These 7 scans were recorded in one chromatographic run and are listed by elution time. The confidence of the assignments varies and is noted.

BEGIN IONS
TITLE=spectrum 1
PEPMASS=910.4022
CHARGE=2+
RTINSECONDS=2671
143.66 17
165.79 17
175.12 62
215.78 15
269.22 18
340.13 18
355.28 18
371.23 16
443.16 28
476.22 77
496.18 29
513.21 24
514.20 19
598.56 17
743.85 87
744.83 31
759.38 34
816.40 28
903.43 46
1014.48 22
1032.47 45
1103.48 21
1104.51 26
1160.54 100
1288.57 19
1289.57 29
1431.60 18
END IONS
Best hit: GGSSNGAQ[+0.9840]GAESGPSVWDR
Conf.: 0.45
Other possibilities: GGSSNGAQGAESGPSVWDR with an M+1 precursor (0.35); GGSSN[+0.9840]GAQGAESGPSVWDR (0.10)
Deamidation and a 13C precursor both add about 1 Da.
Measured neutral mass: 1818.790 Da
Peak assignments, assuming the first:
  175.12 y1+
  443.16 b6-NH3+
  476.22 y3+
  513.21 b7-H2O+
  514.20 b7-NH3+
  759.38 y6+
  816.40 y7+
  903.43 y8+
  1014.48 y9-H2O+
  1032.47 y9+
  1160.54 y11+
  1289.57 y12+

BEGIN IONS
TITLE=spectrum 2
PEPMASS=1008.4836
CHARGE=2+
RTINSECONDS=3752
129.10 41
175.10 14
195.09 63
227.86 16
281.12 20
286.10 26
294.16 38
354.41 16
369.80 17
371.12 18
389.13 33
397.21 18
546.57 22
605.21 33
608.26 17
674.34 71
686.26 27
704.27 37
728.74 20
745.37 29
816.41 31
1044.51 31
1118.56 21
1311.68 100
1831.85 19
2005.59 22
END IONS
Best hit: DTSGEDVPAVEVAAPATEEK with an M+1 precursor
Conf.: 0.90
Bond coverage: 6 of 19
Measured neutral mass: 2014.953 Da (M+1 peak)
Peak assignments:
  129.10 y1-H2O+
  286.10 b3-H2O+
  389.13 internal SGED
  605.21 b6+
  674.34 y6+
  686.26 b7-H2O+
  704.27 b7+
  745.37 y7+
  816.41 y8+
  1044.51 y10+
  1311.68 y13+

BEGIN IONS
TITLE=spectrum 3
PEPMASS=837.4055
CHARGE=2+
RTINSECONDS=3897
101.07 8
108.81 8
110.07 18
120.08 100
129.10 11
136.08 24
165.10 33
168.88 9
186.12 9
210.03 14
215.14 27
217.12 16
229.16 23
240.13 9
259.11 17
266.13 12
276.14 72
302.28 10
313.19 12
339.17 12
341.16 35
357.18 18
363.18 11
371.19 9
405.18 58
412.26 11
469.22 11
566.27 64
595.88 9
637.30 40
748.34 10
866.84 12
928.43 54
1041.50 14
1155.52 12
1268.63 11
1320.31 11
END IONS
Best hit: FQELNIYQAPQHQG with an M+1 precursor
Conf.: 0.85
Bond coverage: 8 of 13
Measured neutral mass: 1672.796 Da (M+1 peak)
Peak assignments:
  101.07 Q immonium
  110.07 H immonium
  120.08 F immonium
  136.08 Y immonium
  259.11 b2-NH3+
  266.13 internal QH
  276.14 b2+
  339.17 internal ELN-H2O
  341.16 y3+
  357.18 internal ELN
  363.18 internal PQH
  371.19 internal QEL
  405.18 b3+
  469.22 y4+
  566.27 y5+
  637.30 y6+
  748.34 y7-NH3+
  928.43 y8+
  1041.50 y9+
  1268.63 y11+

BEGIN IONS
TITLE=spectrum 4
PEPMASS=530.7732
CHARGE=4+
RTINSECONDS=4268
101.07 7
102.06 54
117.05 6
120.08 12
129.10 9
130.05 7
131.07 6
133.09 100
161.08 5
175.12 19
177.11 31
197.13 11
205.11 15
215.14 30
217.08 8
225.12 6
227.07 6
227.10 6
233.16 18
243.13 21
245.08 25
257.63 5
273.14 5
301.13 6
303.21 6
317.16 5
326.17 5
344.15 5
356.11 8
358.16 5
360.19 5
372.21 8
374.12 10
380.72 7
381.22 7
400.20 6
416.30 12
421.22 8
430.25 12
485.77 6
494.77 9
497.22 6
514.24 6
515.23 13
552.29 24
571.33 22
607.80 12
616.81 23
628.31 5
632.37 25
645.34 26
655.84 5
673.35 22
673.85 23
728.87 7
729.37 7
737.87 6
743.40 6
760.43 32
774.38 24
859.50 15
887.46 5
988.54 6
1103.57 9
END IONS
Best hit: KGMSQLELEDEVQTDLKR with an M+1 precursor
Conf.: 0.99
Bond coverage: 12 of 17
Measured neutral mass: 2119.064 Da (M+1 peak)
Peak assignments:
  101.07 Q immonium
  102.06 E immonium
  175.12 y1+
  215.14 internal LE-CO
  217.08 internal TD
  225.12 internal LE-H2O
  227.07 internal ED-H2O
  243.13 internal LE
  245.08 internal ED
  257.63 b5-H2O++
  303.21 y2+
  317.16 b3+
  344.15 internal DEV
  356.11 internal EDE-H2O
  358.16 internal LED
  372.21 y6-NH3++
  374.12 internal EDE
  380.72 y6++
  381.22 y6++ isotope
  416.30 y3+
  430.25 y7++
  485.77 y8-H2O++
  494.77 y8++
  514.24 b5-H2O+
  515.23 b5-NH3+
  552.29 y9++
  607.80 y10-H2O++
  616.81 y10++
  628.31 b6-NH3+
  632.37 y5+
  645.34 b6+
  673.35 y11++
  673.85 y11++ isotope
  728.87 y12-H2O++
  729.37 y12-NH3++
  737.87 y12++
  743.40 y6-NH3+
  760.43 y6+
  774.38 b7+
  859.50 y7+
  887.46 b8+
  988.54 y8+
  1103.57 y9+

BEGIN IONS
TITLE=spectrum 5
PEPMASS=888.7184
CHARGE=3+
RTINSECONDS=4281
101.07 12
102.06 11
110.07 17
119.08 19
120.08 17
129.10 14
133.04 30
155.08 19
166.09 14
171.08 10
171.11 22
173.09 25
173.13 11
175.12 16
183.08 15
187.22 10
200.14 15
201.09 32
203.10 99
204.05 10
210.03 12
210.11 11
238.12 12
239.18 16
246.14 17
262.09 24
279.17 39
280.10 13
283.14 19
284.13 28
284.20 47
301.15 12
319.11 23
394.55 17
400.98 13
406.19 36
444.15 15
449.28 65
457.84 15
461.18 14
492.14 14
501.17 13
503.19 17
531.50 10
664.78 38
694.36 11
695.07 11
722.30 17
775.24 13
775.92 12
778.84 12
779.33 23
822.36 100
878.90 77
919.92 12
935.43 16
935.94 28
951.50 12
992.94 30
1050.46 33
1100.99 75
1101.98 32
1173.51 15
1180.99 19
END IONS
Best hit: EATC[+57.0215]TDDLLSLDSENRSYADAC[+57.0215]R with an M+2 precursor
Conf.: 0.99
Bond coverage: 13 of 22
Measured neutral mass: 2663.133 Da (M+2 peak)
Peak assignments:
  102.06 a1+
  133.04 C(cam) immonium
  173.09 a2+
  175.12 y1+
  183.08 b2-H2O+
  201.09 b2+
  262.09 internal TC[+57.0215]
  284.13 b3-H2O+
  406.19 y3+
  444.15 b4-H2O+
  492.14 internal C[+57.0215]TDD
  664.78 y11++
  722.30 y12++
  775.24 b7-H2O+
  778.84 y13++
  822.36 y14++
  878.90 y15++
  935.43 y16++
  935.94 y16++ isotope
  992.94 y17++
  1050.46 y18++
  1100.99 y19++
  1180.99 y20++

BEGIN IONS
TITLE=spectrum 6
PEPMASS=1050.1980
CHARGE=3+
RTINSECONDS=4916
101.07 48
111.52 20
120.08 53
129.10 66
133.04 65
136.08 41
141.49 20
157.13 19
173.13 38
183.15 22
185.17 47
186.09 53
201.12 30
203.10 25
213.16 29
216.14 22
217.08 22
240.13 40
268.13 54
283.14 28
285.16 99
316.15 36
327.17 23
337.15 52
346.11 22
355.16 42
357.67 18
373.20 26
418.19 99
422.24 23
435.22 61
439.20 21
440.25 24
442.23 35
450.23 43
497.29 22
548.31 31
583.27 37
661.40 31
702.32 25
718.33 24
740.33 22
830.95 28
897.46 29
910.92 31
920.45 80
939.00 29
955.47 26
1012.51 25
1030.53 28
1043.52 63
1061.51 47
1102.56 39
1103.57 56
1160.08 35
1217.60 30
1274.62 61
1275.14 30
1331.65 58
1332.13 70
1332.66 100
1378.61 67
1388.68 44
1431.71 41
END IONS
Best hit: QGVSLDLDDGSLASEDQKEKLQEIISNSK with an M+2 precursor
Conf.: 0.90
Bond coverage: 10 of 28
Measured neutral mass: 3147.572 Da (M+2 peak)
Peak assignments:
  101.07 a1+
  129.10 y1-H2O+
  186.09 b2+
  216.14 y2-H2O+
  268.13 b3-NH3+
  285.16 b3+
  316.15 internal SLD
  355.16 b4-NH3+
  418.19 y4-NH3+
  435.22 y4+
  548.31 y5+
  583.27 b6-NH3+
  661.40 y6+
  1030.53 y18++
  1043.52 prec-H2O+++
  1102.56 y20++
  1160.08 y21++
  1217.60 y22++
  1331.65 y24++
  1431.71 y26++

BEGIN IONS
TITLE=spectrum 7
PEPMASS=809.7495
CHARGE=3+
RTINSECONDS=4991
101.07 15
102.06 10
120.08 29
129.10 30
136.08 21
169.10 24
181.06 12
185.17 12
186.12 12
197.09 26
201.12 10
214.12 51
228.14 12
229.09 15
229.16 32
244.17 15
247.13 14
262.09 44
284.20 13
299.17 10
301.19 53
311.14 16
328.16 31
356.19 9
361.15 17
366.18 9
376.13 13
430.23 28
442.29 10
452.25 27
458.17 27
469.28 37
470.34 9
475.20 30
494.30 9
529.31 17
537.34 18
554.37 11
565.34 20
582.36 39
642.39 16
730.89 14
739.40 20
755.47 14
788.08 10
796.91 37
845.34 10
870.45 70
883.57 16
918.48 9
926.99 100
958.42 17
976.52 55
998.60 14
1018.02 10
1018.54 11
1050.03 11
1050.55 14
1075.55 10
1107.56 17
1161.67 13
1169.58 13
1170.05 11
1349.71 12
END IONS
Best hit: VNNM[+15.9949]VLFDQSTYDKLLVEGPK with an M+1 precursor
Conf.: 0.99
Bond coverage: 16 of 20
Measured neutral mass: 2426.227 Da (M+1 peak)
Peak assignments:
  101.07 Q immonium
  102.06 E immonium
  120.08 F immonium
  129.10 y1-H2O+
  136.08 Y immonium
  186.12 a2+
  197.09 b2-NH3+
  214.12 b2+
  229.09 internal NN
  244.17 y2+
  262.09 internal NM[+15.9949]
  301.19 y3+
  311.14 b3-NH3+
  328.16 b3+
  361.15 internal NM[+15.9949]V
  376.13 internal NNM[+15.9949]
  430.23 y4+
  442.29 y8++
  458.17 b4-NH3+
  475.20 b4+
  529.31 y5+
  642.39 y6+
  730.89 y13-NH3++
  739.40 y13++
  755.47 y7+
  796.91 y14++
  870.45 y15++
  883.57 y8+
  918.48 y16-NH3++
  926.99 y16++
  976.52 y17++
  998.60 y9+
  1050.03 y18++
  1161.67 y10+

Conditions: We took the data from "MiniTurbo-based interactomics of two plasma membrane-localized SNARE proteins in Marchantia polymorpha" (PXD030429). Origin (species): Marchantia polymorpha. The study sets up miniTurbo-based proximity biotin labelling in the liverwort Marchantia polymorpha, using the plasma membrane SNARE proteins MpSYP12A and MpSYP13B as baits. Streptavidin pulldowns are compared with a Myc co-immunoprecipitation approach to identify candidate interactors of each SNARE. Digestion was done with trypsin. Tandem mass spectra were obtained on Q Exactive by means of HCD fragmentation.